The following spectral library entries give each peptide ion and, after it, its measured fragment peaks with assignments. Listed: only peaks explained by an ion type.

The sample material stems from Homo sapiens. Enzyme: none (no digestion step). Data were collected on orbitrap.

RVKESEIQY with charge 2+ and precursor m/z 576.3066
729.389 ... 100.0 [b6]
814.478 ... 96.6 [a7]
701.394 ... 41.7 [a6]
136.076 ... 39.9 [Imm-Y]
842.474 ... 28.4 [b7]
292.129 ... 26.7 [y2-H2O]
182.081 ... 20.5 [y1]
293.114 ... 20.5 [y2-NH3]
711.379 ... 19.2 [b6-H2O]
513.314 ... 10.4 [b4]
970.532 ... 8.3 [b8]
495.304 ... 7.1 [b4-H2O]
712.360 ... 6.9 [b6-NH3]
600.345 ... 6.7 [b5]
942.537 ... 6.6 [a8]
112.087 ... 6.3 [Imm-R-NH3]
256.177 ... 5.2 [b2]
310.140 ... 4.7 [y2]
485.319 ... 3.7 [a4]
582.336 ... 3.5 [b5-H2O]
239.150 ... 3.2 [b2-NH3]
412.735 ... 3.1 [b7-H2O^2+]
Estimated confidence: confident

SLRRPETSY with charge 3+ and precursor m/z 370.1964
136.076 ... 100.0 [Imm-Y]
899.505 ... 85.9 [a8]
812.473 ... 56.2 [a7]
739.423 ... 35.6 [b6]
173.128 ... 22.5 [a2]
182.081 ... 22.0 [y1]
711.426 ... 20.4 [a6]
822.457 ... 16.7 [b7-H2O]
927.499 ... 12.4 [b8]
722.393 ... 9.1 [b6-NH3]
840.469 ... 8.4 [b7]
909.489 ... 7.2 [b8-H2O]
496.299 ... 5.5 [b4-NH3]
361.701 ... 4.2 [b6-NH3^2+]
257.167 ... 3.4 [b4^2+]
201.124 ... 3.2 [b2]
112.087 ... 3.1 [Imm-R-NH3]
513.327 ... 1.9 [b4]
305.692 ... 1.8 [b5^2+]
Estimated confidence: confident